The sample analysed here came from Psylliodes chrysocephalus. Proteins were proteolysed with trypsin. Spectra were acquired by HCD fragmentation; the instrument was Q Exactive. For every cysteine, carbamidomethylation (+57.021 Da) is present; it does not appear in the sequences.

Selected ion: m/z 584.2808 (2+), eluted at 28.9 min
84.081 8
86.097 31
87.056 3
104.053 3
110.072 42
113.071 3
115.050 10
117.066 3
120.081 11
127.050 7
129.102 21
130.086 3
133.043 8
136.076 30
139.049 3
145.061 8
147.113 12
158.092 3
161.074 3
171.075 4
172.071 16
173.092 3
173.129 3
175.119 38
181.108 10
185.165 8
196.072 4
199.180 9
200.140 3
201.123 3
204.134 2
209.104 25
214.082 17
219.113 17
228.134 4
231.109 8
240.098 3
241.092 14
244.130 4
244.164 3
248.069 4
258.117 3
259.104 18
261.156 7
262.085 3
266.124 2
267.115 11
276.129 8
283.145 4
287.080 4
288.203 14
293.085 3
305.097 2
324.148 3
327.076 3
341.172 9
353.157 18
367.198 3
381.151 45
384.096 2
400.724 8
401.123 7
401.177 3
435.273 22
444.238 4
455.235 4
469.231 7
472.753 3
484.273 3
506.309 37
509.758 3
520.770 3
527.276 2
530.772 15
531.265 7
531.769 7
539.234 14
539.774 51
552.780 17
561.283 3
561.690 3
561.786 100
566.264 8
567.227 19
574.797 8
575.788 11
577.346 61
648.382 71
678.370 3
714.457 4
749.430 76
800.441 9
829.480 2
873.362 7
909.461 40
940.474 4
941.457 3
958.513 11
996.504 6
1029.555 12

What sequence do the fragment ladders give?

The 2+ precursor at m/z 584.2808 corresponds to a neutral mass of 1166.547 Da.

y ions, from the C-terminus, starting at water plus a proton (19.018):
y1 175.119: +156.101 = R
y2 288.203: +113.084 = L/I
y3 435.273: +147.070 = F
y4 506.309: +71.036 = A
y5 577.346: +71.037 = A
y6 648.382: +71.036 = A
y7 749.430: +101.048 = T
y8 909.461: +160.031 = C(+57.02)
Step from the final y ion to the whole peptide (MH+): 258.09 = possibly E + E

b fragments, read from the N-terminus, starting with one proton (1.007):
b 115.050: +114.043 = possibly N, or G + G
b 172.071: +57.021 = G
b 259.104: +87.033 = S

From these steps alone: [114.043 Da]GSCTAAAFLR. I and L are not distinguished.

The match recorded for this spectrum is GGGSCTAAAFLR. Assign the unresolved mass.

Gap 114.043 -> GG (114.043)
Whole peptide: calculated 1166.550 Da, measured 1166.547.

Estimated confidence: confident
Ion assignments: 749.430 [y7+] | 648.382 [y6+] | 577.346 [y5+] | 909.461 [y8+] | 175.119 [y1+] | 506.309 [y4+] | 86.097 [immonium L/I] | 435.273 [y3+] | 259.104 [b4+] | 172.071 [b3+] | 288.203 [y2+] | 241.092 [b4-H2O+] | 120.081 [immonium F] | 115.050 [b2+] | 133.043 [immonium C(cam)] | 231.109 [a4+] | 401.123 [b5-H2O+] | 455.235 [y8++] | 244.130 [int TAA] | 87.056 [a2+] | 158.092 [y1-NH3+]